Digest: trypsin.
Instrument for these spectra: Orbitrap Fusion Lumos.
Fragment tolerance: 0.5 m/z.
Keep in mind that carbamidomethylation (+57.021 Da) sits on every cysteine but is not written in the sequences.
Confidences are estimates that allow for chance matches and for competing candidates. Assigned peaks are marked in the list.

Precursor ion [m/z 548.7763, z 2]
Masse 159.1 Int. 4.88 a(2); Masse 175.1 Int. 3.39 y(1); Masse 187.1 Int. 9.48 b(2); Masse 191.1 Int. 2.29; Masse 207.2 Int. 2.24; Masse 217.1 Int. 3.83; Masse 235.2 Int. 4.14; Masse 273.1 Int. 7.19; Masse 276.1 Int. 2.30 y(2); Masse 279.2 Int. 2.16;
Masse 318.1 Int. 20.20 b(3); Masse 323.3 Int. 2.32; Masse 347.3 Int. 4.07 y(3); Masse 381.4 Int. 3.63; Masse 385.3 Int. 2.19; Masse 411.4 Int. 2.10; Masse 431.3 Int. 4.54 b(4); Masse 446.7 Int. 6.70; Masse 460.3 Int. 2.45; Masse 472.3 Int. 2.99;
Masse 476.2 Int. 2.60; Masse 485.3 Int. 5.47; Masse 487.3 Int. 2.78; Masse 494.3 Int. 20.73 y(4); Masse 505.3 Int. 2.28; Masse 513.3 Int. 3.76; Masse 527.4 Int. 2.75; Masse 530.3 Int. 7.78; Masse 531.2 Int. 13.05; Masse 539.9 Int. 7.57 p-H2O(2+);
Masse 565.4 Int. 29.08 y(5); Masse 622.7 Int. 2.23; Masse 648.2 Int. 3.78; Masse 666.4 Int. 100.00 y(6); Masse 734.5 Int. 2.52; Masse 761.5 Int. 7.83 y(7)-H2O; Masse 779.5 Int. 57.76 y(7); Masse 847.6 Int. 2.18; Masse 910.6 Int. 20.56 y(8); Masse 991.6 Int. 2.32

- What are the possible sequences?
  DAMLTAFATR
Match confidence: 99%

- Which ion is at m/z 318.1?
  The peak at m/z 318.1 is assigned to b(3), which represents the first 3 residues (DAM), charge 1+.